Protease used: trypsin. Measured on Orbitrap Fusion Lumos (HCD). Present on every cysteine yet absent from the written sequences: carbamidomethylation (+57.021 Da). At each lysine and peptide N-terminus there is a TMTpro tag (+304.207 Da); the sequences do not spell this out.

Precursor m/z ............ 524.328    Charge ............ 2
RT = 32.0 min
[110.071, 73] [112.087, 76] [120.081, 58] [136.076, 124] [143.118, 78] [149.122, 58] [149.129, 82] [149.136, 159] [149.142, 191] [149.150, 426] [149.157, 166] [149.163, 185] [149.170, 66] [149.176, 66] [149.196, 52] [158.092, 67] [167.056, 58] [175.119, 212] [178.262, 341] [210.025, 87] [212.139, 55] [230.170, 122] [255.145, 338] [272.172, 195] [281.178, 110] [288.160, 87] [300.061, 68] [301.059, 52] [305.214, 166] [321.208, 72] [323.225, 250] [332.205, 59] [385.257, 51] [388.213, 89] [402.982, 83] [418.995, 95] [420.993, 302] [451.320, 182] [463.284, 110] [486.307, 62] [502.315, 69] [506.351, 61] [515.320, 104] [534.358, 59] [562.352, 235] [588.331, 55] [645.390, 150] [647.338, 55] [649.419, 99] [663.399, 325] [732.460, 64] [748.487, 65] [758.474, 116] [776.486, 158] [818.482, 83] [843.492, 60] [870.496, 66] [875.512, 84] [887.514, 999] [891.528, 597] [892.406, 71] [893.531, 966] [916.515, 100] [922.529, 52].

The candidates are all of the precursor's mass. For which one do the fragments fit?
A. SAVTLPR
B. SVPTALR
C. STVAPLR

A (SAVTLPR). Matching b and y ions: 8 for A, 1 for B and 3 for C.

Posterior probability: 99%
Ion assignments: 255.145 = y2-NH3, 663.399 = b4, 562.352 = b3, 175.119 = y1, 272.172 = y2, 305.214 = intact tag, 776.486 = b5, 645.390 = b4-H2O, 758.474 = b5-H2O, 463.284 = b2, 515.320 = precursor-H2O(2+), 112.087 = immonium R-NH3, 158.092 = y1-NH3, 748.487 = a5, 486.307 = y4, 534.358 = a3, 385.257 = y3